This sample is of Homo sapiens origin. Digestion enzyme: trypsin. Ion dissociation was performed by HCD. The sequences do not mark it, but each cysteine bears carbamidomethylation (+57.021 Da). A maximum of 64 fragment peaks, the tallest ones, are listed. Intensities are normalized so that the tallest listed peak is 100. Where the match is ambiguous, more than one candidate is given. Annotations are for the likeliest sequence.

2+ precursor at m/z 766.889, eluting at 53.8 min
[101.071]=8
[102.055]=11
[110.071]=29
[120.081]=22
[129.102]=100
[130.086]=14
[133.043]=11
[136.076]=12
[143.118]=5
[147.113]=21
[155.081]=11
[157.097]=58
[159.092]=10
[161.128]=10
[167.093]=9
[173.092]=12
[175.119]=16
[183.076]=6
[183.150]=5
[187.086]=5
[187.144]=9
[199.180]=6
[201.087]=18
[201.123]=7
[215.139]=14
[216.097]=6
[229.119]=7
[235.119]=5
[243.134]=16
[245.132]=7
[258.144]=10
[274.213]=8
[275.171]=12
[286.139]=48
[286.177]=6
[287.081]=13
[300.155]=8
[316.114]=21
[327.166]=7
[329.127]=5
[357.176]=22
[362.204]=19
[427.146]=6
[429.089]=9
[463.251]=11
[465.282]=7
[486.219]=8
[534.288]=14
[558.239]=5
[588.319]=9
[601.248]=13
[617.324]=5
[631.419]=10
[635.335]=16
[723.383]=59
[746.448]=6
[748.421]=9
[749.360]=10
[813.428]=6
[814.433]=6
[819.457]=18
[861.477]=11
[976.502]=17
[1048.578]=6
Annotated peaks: y1 +K 147.113, y2 +Q 275.171, y3 +S 362.204, y4 +T 463.251, y5 +A 534.288, y6 +T 635.335, y7 +L 748.421, y8 +A 819.457, b1 +(+43.01)-L 157.097, b2 +E 286.139, b3 +A 357.176, b4 +E 486.219, b5 +D 601.248, y1-NH3 130.086, y6-H2O 617.324, a1 129.102, a2 258.144, int TA-H2O 155.081, int TA 173.092, int EA-H2O 183.076, int LT-CO 187.144, int EA 201.087, int DI-CO 201.123, int LT 215.139, int SQ 216.097, int DI 229.119, int ALT 286.177, int DIA 300.155, int AED 316.114, imm. Q 101.071, imm. E 102.055
ID: (+43.01)-LEAEDIALTATSQK
Posterior probability: 99%
PTMs: carbamylation on the N-terminus; Chemical formula: C64H109N17O26; Intensity explained: 59%; Cleavages seen: 13 of 13